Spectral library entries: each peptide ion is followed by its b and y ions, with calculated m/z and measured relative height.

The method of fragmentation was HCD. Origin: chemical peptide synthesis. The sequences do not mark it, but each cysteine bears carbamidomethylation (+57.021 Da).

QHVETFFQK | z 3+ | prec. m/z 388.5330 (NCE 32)
• 147.113 → 78 = y1
• 211.624 → 5 = y3++
• 247.622 → 4 = b4++
• 266.125 → 39 = b2
• 275.171 → 29 = y2
• 285.158 → 6 = y4++
• 365.193 → 39 = b3
• 422.240 → 100 = y3
• 494.236 → 16 = b4
• 569.308 → 27 = y4
• 595.283 → 12 = b5
• 670.356 → 5 = y5
• 742.352 → 2 = b6

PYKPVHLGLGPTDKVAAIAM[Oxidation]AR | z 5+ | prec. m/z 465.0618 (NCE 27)
• 175.119 → 10 = y1
• 232.618 → 14 = y4++
• 246.156 → 24 = y2
• 261.123 → 11 = b2
• 289.160 → 3 = y5++
• 361.703 → 6 = b6++
• 389.218 → 5 = b3
• 393.191 → 47 = y3
• 418.245 → 11 = b7++
• 439.571 → 4 = y13+++
• 446.756 → 9 = b8++
• 459.250 → 4 = b13+++
• 464.229 → 100 = y4
• 501.949 → 5 = b14+++
• 503.298 → 16 = b9++
• 531.292 → 10 = y10++
• 531.808 → 23 = b10++
• 534.972 → 9 = b15+++
• 558.651 → 10 = b16+++
• 577.313 → 12 = y5
• 581.816 → 9 = y11++
• 582.330 → 43 = b17+++
• 630.859 → 11 = b12++
• 648.350 → 6 = y6
• 688.372 → 14 = b13++
• 722.398 → 5 = b6
• 752.420 → 10 = b14++
• 801.954 → 4 = b15++
• 872.991 → 12 = b17++

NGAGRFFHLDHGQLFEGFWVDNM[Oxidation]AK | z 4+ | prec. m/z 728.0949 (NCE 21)
• 147.113 → 4 = y1
• 218.150 → 2 = y2
• 347.165 → 13 = y6++
• 365.185 → 2 = y3
• 440.205 → 53 = y7++
• 444.217 → 1 = b8++
• 479.228 → 11 = y4
• 479.897 → 4 = b13+++
• 513.739 → 15 = y8++
• 517.592 → 10 = b14+++
• 542.250 → 6 = y9++
• 566.615 → 9 = b15+++
• 594.255 → 80 = y5
• 606.771 → 5 = y10++
• 609.629 → 31 = b16+++
• 628.636 → 50 = b17+++
• 677.659 → 17 = b18+++
• 693.324 → 100 = y6
• 719.342 → 27 = b13++
• 739.685 → 43 = b19+++
• 772.708 → 9 = b20+++
• 775.884 → 16 = b14++
• 811.050 → 2 = b21+++
• 849.418 → 17 = b15++
• 879.403 → 51 = y7
• 898.077 → 3 = b23+++
• 913.940 → 21 = b16++
• 942.450 → 64 = b17++
• 1015.985 → 78 = b18++
• 1026.471 → 5 = y8
• 1083.493 → 11 = y9
• 1109.024 → 11 = b19++
• 1212.535 → 4 = y10

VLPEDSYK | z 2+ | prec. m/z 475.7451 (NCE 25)
• 147.113 → 2 = y1
• 213.160 → 23 = b2
• 369.669 → 99 = y6++
• 397.208 → 2 = y3
• 426.211 → 4 = y7++
• 512.235 → 3 = y4
• 641.278 → 3 = y5
• 738.330 → 100 = y6
• 851.415 → 2 = y7

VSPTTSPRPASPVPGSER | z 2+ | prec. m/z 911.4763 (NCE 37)
• 175.119 → 89 = y1
• 545.268 → 78 = y5
• 625.336 → 28 = y12++
• 668.852 → 12 = y13++
• 741.389 → 40 = y7
• 818.426 → 33 = y16++
• 826.442 → 26 = b8
• 828.421 → 22 = y8
• 996.511 → 100 = y10
• 1178.616 → 13 = b12
• 1277.685 → 41 = b13
• 1647.834 → 20 = b17

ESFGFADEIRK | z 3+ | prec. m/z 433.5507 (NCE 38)
• 147.113 → 26 = y1
• 273.174 → 3 = y4++
• 303.214 → 12 = y2
• 330.687 → 9 = y5++
• 366.206 → 17 = y6++
• 416.298 → 40 = y3
• 439.740 → 8 = y7++
• 545.341 → 46 = y4
• 585.301 → 7 = y10++
• 660.367 → 71 = y5
• 731.405 → 100 = y6
• 878.473 → 9 = y7
• 935.495 → 21 = y8